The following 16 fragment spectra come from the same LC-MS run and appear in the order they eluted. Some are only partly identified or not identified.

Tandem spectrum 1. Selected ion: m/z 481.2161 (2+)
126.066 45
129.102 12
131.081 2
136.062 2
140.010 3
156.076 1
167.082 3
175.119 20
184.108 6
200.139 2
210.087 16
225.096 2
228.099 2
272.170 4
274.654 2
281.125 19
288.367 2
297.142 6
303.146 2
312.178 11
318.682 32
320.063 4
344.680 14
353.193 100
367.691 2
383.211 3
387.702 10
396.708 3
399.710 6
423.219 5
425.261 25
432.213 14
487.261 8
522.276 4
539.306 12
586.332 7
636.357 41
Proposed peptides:
1. ASS[Phospho]PNLHR	very likely
PTMs: phosphorylation on S3; Monoisotopic mass: 960.4178 Da; Precursor error: -0.2 ppm; Observed mass: 960.418 Da
Interpreted peaks:
m/z 353.193: y6-98(2+)
m/z 636.357: y5
m/z 318.682: y5(2+)
m/z 425.261: y3
m/z 175.119: y1
m/z 539.306: y4
m/z 312.178: y2
m/z 522.276: y4-17
m/z 396.708: y7-98(2+)
m/z 131.081: a2
m/z 228.099: b3-98

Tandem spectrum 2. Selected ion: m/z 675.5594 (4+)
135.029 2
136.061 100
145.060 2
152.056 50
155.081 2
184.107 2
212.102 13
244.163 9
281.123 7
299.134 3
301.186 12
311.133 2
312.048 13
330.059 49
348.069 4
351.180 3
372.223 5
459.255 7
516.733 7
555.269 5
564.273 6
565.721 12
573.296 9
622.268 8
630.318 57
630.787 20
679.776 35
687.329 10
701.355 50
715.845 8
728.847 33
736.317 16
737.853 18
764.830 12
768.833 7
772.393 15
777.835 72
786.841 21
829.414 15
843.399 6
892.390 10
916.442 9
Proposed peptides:
1. SRS[Phospho]HTSEGAHLDITPNSGAAGNSAGPK	long shot
2. SRSHTS[Phospho]EGAHLDITPNSGAAGNSAGPK	long shot
3. S[Phospho]RSHTSEGAHLDITPNSGAAGNSAGPK	long shot
4. SRSHT[Phospho]SEGAHLDITPNSGAAGNSAGPK	long shot
Localization is not certain.
Observed mass: 2698.208 Da
Interpreted peaks (top candidate):
m/z 777.835: b14-18(2+)
m/z 630.318: y7
m/z 701.355: y8
m/z 679.776: b12(2+)
m/z 728.847: y16(2+)
m/z 786.841: b14(2+)
m/z 630.787: b12-98(2+)
m/z 737.853: b14-98(2+)
m/z 736.317: b13(2+)
m/z 829.414: y10
m/z 772.393: y9
m/z 212.102: int PN
m/z 565.721: b10(2+)
m/z 301.186: y3
m/z 687.329: b13-98(2+)
m/z 892.390: b16(2+)
m/z 244.163: y2
m/z 916.442: y11
m/z 573.296: y6
m/z 622.268: b11(2+)
m/z 281.123: int PNS-18
m/z 459.255: y5
m/z 516.733: b10-98(2+)
m/z 843.399: b16-98(2+)
m/z 564.273: y13(2+)
m/z 555.269: y13-18(2+)
m/z 372.223: y4
m/z 299.134: int PNS
m/z 351.180: y8(2+)
m/z 184.107: int PN-28
m/z 145.060: int SG
m/z 155.081: int GP

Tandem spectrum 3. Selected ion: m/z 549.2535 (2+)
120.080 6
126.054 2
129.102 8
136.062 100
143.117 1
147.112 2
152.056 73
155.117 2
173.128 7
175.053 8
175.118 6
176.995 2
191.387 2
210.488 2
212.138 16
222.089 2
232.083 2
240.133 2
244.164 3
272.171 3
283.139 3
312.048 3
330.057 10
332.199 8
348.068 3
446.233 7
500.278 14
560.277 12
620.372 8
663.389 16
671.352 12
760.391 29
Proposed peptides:
1. GS[Phospho]ISLNSSPR	very likely
2. GSIS[Phospho]LNSSPR	long shot
Localization is not certain.
PTMs: phosphorylation on S2; Monoisotopic mass: 1096.4914 Da; Precursor error: +1.0 ppm; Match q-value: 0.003; Observed mass: 1096.492 Da
Interpreted peaks (top candidate):
m/z 760.391: y7
m/z 560.277: y5
m/z 446.233: y4
m/z 175.118: y1
m/z 272.171: y2
m/z 240.133: b3-98

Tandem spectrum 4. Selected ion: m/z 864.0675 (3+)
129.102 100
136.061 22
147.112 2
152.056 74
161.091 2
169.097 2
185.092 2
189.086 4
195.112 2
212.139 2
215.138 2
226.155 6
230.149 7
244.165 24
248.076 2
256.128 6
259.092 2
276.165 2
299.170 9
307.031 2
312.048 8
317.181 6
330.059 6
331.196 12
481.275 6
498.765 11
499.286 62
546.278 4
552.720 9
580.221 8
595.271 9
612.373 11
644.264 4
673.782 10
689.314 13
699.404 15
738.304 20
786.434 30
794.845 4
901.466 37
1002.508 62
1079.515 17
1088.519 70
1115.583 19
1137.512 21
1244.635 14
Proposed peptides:
1. STKPPS[Phospho]SHSDIEELTDSSLPASPK	long shot
2. STKPPSS[Phospho]HSDIEELTDSSLPASPK	long shot
3. STKPPSSHS[Phospho]DIEELTDSSLPASPK	long shot
Localization is not certain.
Observed mass: 2589.181 Da
Interpreted peaks (top candidate):
m/z 129.102: y1-18
m/z 1088.519: y21-98(2+)
m/z 499.286: y5
m/z 1002.508: y10
m/z 901.466: y9
m/z 786.434: y8
m/z 244.165: y2
m/z 1137.512: y21(2+)
m/z 738.304: b13(2+)
m/z 1115.583: y11
m/z 699.404: y7
m/z 1244.635: y12
m/z 689.314: b13-98(2+)
m/z 331.196: y3
m/z 612.373: y6
m/z 673.782: b12(2+)
m/z 552.720: b10(2+)
m/z 299.170: b3-18
m/z 230.149: int TK
m/z 317.181: b3
m/z 481.275: y5-18
m/z 226.155: y2-18
m/z 256.128: int PAS
m/z 794.845: b14(2+)
m/z 189.086: b2
m/z 169.097: int PA
m/z 212.139: int TK-18
m/z 215.138: int LT
m/z 161.091: a2
m/z 195.112: int PP
m/z 147.112: y1
m/z 259.092: int EE
m/z 185.092: int SP

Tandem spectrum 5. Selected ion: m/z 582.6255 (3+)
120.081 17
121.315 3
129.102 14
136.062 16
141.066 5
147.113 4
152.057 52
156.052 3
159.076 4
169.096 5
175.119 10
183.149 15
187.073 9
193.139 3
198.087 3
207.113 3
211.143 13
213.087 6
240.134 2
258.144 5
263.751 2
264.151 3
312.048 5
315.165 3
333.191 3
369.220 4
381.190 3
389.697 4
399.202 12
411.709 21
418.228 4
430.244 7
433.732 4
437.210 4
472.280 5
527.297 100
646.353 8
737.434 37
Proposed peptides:
1. SSTKPAAGGT[Phospho]APLPPWK	long shot
2. S[Phospho]STKPAAGGTAPLPPWK	long shot
3. SS[Phospho]TKPAAGGTAPLPPWK	long shot
4. SST[Phospho]KPAAGGTAPLPPWK	long shot
Localization is not certain.
Observed mass: 1744.855 Da
Interpreted peaks (top candidate):
m/z 527.297: y4
m/z 737.434: y6
m/z 129.102: y1-18
m/z 430.244: y3
m/z 147.113: y1
m/z 369.220: y6(2+)
m/z 381.190: int PPW
m/z 333.191: y2
m/z 207.113: y3-17(2+)
m/z 264.151: y4(2+)
m/z 240.134: int PAA

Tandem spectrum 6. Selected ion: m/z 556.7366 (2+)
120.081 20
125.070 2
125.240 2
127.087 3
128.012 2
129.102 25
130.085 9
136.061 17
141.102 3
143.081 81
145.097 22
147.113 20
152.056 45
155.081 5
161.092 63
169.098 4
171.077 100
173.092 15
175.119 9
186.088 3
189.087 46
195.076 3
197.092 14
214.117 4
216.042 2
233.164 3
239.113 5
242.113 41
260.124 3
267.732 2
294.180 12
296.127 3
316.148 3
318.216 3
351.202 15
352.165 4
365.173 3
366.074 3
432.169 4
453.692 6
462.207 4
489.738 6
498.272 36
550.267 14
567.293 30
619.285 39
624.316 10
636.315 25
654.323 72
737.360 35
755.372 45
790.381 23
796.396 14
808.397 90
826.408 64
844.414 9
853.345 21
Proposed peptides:
1. STATSS[Phospho]FGFK	likely
2. STATS[Phospho]SFGFK	long shot
Localization is not certain.
Observed mass: 1111.459 Da
Interpreted peaks (top candidate):
m/z 171.077: b2-18
m/z 654.323: y6-98
m/z 826.408: y8-98
m/z 161.092: a2
m/z 189.087: b2
m/z 755.372: y7-98
m/z 242.113: b3-18
m/z 498.272: y4
m/z 567.293: y5-98
m/z 129.102: y1-18
m/z 145.097: int TA-28
m/z 853.345: y7
m/z 147.113: y1
m/z 120.081: imm F
m/z 351.202: y3
m/z 173.092: int TA
m/z 294.180: y2
m/z 130.085: y1-17
m/z 453.692: y8-18(2+)
m/z 155.081: int TA-18
m/z 352.165: int FGF
m/z 260.124: b3

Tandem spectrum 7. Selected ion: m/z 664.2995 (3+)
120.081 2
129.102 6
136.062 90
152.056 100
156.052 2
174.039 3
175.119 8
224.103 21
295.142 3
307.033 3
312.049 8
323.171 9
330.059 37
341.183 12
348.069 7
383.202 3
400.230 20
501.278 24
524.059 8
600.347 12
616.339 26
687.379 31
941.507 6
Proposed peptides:
1. [Gln->pyro-Glu]-QGSITS[Phospho]PQANEQSVTPQR	likely
2. [Gln->pyro-Glu]-QGSIT[Phospho]SPQANEQSVTPQR	long shot
3. [Gln->pyro-Glu]-QGS[Phospho]ITSPQANEQSVTPQR	long shot
Localization is not certain.
Observed mass: 1989.877 Da
Interpreted peaks (top candidate):
m/z 687.379: y6
m/z 501.278: y4
m/z 400.230: y3
m/z 600.347: y5
m/z 175.119: y1
m/z 383.202: y3-17

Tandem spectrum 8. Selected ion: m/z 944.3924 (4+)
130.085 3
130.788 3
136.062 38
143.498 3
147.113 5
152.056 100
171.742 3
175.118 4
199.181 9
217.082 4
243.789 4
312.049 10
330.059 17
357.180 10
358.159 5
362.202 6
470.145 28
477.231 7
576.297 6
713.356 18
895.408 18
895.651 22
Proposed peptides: unknown
Observed mass: 3773.540 Da

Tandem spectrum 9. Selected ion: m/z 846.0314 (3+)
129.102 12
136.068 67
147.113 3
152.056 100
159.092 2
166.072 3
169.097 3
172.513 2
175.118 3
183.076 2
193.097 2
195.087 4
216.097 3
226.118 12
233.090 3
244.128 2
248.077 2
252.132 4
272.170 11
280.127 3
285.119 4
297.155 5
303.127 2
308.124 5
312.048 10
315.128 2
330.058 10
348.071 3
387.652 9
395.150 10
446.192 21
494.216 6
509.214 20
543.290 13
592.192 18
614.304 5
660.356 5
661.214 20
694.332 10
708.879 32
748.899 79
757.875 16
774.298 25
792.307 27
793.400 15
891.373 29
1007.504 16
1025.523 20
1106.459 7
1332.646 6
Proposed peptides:
1. HGS[Phospho]MVSLVSGASGYSATSTSS[Phospho]FKK	long shot
2. HGS[Phospho]MVSLVSGASGYSATSTS[Phospho]SFKK	long shot
3. HGS[Phospho]MVSLVSGASGYSATS[Phospho]TSSFKK	long shot
4. HGS[Phospho]MVSLVSGASGYSATST[Phospho]SSFKK	long shot
Localization is not certain.
Observed mass: 2535.072 Da
Interpreted peaks (top candidate):
m/z 891.373: b8
m/z 792.307: b7
m/z 774.298: b7-18
m/z 446.192: b8(2+)
m/z 661.214: b6-18
m/z 1025.523: y10-98
m/z 509.214: b10-18(2+)
m/z 592.192: b5
m/z 793.400: b8-98
m/z 226.118: int VSG-18
m/z 129.102: y1-18
m/z 694.332: b7-98
m/z 395.150: b4-98
m/z 387.652: b7-18(2+)
m/z 1106.459: b11
m/z 1332.646: y13-98
m/z 494.216: b5-98
m/z 308.124: int SGY
m/z 195.087: b2
m/z 216.097: int SGA
m/z 147.113: y1
m/z 303.127: int SGAS
m/z 244.128: int VSG

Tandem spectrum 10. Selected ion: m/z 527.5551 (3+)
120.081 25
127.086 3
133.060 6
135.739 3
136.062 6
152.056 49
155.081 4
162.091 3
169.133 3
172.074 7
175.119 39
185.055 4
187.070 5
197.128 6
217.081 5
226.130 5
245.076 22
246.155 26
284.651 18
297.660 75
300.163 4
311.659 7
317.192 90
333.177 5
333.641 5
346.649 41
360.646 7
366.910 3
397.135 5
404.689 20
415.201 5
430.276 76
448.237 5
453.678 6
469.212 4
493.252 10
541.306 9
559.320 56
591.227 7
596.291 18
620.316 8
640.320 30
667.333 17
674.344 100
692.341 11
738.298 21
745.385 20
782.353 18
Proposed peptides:
1. S[Phospho]RPTS[Phospho]FADELAAR	toss-up
2. S[Phospho]RPT[Phospho]SFADELAAR	long shot
3. SRPT[Phospho]S[Phospho]FADELAAR	long shot
Localization is not certain.
Observed mass: 1579.643 Da
Interpreted peaks (top candidate):
m/z 674.344: y6
m/z 317.192: y3
m/z 430.276: y4
m/z 559.320: y5
m/z 175.119: y1
m/z 246.155: y2
m/z 120.081: imm F
m/z 245.076: int DE
m/z 738.298: b6-98
m/z 745.385: y7
m/z 541.306: y5-18
m/z 591.227: b5-98
m/z 187.070: int AD
m/z 217.081: int DE-28
m/z 226.130: b2-98
m/z 300.163: y3-17

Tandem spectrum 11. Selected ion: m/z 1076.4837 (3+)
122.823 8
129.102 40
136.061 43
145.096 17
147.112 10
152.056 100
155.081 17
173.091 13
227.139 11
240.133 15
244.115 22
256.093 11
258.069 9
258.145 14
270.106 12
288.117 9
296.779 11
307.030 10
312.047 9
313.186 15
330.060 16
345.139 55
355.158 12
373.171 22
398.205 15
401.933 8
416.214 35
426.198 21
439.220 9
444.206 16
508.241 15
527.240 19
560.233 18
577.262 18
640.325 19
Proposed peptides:
1. ATDGVTLTGINQTGDQSLPS[Phospho]KPSSVSS[Phospho]YEK	long shot
2. ATDGVTLTGINQTGDQSLPS[Phospho]KPSSVS[Phospho]SYEK	long shot
3. ATDGVTLTGINQTGDQSLPSKPSS[Phospho]VSS[Phospho]YEK	long shot
4. ATDGVTLTGINQTGDQSLPS[Phospho]KPSS[Phospho]VSSYEK	long shot
Localization is not certain.
Observed mass: 3226.429 Da
Interpreted peaks (top candidate):
m/z 345.139: b4
m/z 129.102: y1-18
m/z 416.214: a5
m/z 373.171: int TDGV
m/z 426.198: b5-18
m/z 640.325: b7-18
m/z 527.240: b6-18
m/z 155.081: b2-18
m/z 145.096: a2
m/z 444.206: b5
m/z 313.186: int KPS
m/z 508.241: y4-98
m/z 258.145: y2-18
m/z 173.091: b2
m/z 270.106: b3-18
m/z 147.112: y1
m/z 439.220: y3
m/z 288.117: b3

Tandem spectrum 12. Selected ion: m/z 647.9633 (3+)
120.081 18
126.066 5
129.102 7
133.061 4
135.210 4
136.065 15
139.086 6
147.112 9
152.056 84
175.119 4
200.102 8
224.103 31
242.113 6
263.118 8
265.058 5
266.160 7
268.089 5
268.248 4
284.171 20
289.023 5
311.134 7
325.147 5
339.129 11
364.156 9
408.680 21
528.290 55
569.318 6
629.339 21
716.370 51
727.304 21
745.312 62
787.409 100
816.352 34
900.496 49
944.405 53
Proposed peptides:
1. S[Phospho]PGDFTSAAQLASTPFHK	very likely
2. SPGDFTS[Phospho]AAQLASTPFHK	long shot
Localization is not certain.
PTMs: phosphorylation on S1; Monoisotopic mass: 1940.8670 Da; Precursor error: +0.6 ppm; Observed mass: 1940.868 Da
Interpreted peaks (top candidate):
m/z 787.409: y7
m/z 745.312: b8-98
m/z 528.290: y4
m/z 944.405: b10-98
m/z 716.370: y6
m/z 900.496: y8
m/z 816.352: b9-98
m/z 224.103: b3-98
m/z 629.339: y5
m/z 284.171: y2
m/z 120.081: imm F
m/z 339.129: b4-98
m/z 147.112: y1
m/z 200.102: int AQ
m/z 129.102: y1-18
m/z 266.160: y2-18
m/z 265.058: b2

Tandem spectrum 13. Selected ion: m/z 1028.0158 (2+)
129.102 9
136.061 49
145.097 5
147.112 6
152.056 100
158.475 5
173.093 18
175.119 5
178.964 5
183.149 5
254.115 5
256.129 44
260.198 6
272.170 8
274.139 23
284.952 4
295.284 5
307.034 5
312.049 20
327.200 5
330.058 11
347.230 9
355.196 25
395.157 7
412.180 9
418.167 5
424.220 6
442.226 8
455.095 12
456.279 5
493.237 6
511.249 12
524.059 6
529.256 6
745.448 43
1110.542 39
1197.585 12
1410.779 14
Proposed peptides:
1. TATVSSPLTSPTS[Phospho]PSTLSLK	likely
2. TATVSSPLTSPT[Phospho]SPSTLSLK	long shot
Localization is not certain.
Observed mass: 2054.017 Da
Interpreted peaks (top candidate):
m/z 256.129: b3-18
m/z 745.448: y7
m/z 1110.542: y10
m/z 355.196: b4-18
m/z 274.139: b3
m/z 173.093: b2
m/z 1410.779: y14-98
m/z 1197.585: y11
m/z 347.230: y3
m/z 129.102: y1-18
m/z 442.226: b5-18
m/z 147.112: y1
m/z 260.198: y2
m/z 529.256: b6-18
m/z 145.097: a2

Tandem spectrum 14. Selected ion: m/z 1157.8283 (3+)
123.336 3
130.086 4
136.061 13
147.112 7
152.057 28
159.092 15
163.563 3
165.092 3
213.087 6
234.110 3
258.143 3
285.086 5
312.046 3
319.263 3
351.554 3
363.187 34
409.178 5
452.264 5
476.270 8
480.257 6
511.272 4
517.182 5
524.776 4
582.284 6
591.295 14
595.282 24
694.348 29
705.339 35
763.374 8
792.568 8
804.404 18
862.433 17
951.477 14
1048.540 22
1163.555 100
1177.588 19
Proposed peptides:
1. SVVGHDVS[Phospho]VSVETQGDDWDTDPDFVNDISEK	likely
2. SVVGHDVSVS[Phospho]VETQGDDWDTDPDFVNDISEK	long shot
Localization is not certain.
Observed mass: 3470.463 Da
Interpreted peaks (top candidate):
m/z 1163.555: y10
m/z 705.339: y6
m/z 363.187: y3
m/z 694.348: b7
m/z 595.282: b6
m/z 1048.540: b11-98
m/z 1177.588: b12-98
m/z 804.404: y7
m/z 862.433: b9-98
m/z 159.092: imm W
m/z 951.477: y8
m/z 591.295: y5
m/z 476.270: y4
m/z 763.374: b8-98
m/z 147.112: y1
m/z 582.284: y10(2+)
m/z 480.257: b5
m/z 213.087: int DP
m/z 452.264: a5
m/z 524.776: b11-98(2+)
m/z 130.086: y1-17
m/z 258.143: y2-18

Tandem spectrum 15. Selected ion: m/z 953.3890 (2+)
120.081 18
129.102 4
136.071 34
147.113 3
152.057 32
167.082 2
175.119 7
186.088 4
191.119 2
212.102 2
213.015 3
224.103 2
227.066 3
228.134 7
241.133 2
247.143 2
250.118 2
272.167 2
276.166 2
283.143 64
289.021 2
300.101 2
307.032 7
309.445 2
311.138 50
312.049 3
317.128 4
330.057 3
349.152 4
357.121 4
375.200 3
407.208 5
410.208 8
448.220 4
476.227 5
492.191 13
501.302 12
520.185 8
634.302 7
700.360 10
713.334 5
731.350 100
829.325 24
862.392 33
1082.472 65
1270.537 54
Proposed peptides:
1. YFVQGMGYMPSAS[Phospho]MTR	very likely
2. YFVQGMGYMPS[Phospho]ASMTR	long shot
Localization is not certain.
PTMs: phosphorylation on S13; Monoisotopic mass: 1904.7661 Da; Precursor error: -1.4 ppm; Observed mass: 1904.763 Da
Interpreted peaks (top candidate):
m/z 731.350: y7-98
m/z 1082.472: y10-98
m/z 283.143: a2
m/z 1270.537: y12-98
m/z 311.138: b2
m/z 862.392: y8-98
m/z 829.325: y7
m/z 120.081: imm F
m/z 410.208: b3
m/z 175.119: y1
m/z 634.302: y6-98
m/z 228.134: int VQ
m/z 407.208: y3
m/z 476.227: y4-98
m/z 317.128: int QGM
m/z 186.088: int QG
m/z 375.200: int FVQ
m/z 247.143: int FV
m/z 276.166: y2

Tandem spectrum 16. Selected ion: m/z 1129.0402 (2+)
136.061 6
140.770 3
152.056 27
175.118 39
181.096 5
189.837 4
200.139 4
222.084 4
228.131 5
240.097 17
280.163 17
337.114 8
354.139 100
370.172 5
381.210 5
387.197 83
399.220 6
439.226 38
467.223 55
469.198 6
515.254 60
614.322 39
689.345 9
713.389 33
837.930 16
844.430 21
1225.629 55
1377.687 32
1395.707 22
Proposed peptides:
1. [Gln->pyro-Glu]-QQNLPTVTS[Phospho]PGNLMVVQPDR	very likely
2. [Gln->pyro-Glu]-QQNLPTVT[Phospho]SPGNLMVVQPDR	long shot
Localization is not certain.
PTMs: cyclisation to pyroglutamate on the N-terminus and phosphorylation on S9; Monoisotopic mass: 2256.0610 Da; Precursor error: +2.2 ppm; Observed mass: 2256.066 Da
Interpreted peaks (top candidate):
m/z 354.139: b3
m/z 387.197: y3
m/z 515.254: y4
m/z 467.223: b4
m/z 1225.629: y11
m/z 614.322: y5
m/z 175.118: y1
m/z 439.226: a4
m/z 713.389: y6
m/z 1395.707: y13-98
m/z 844.430: y7
m/z 240.097: b2
m/z 337.114: b3-17
m/z 399.220: int PTVT
m/z 370.172: y3-17
m/z 222.084: b2-18

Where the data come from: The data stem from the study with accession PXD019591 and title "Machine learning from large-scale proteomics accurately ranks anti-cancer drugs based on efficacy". The sample was taken from Homo sapiens. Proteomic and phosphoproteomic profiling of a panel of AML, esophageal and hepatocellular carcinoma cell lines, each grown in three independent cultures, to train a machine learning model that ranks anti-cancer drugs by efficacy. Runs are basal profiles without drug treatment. Peptides were produced with trypsin as the protease. Tandem mass spectra were obtained on Q Exactive Plus.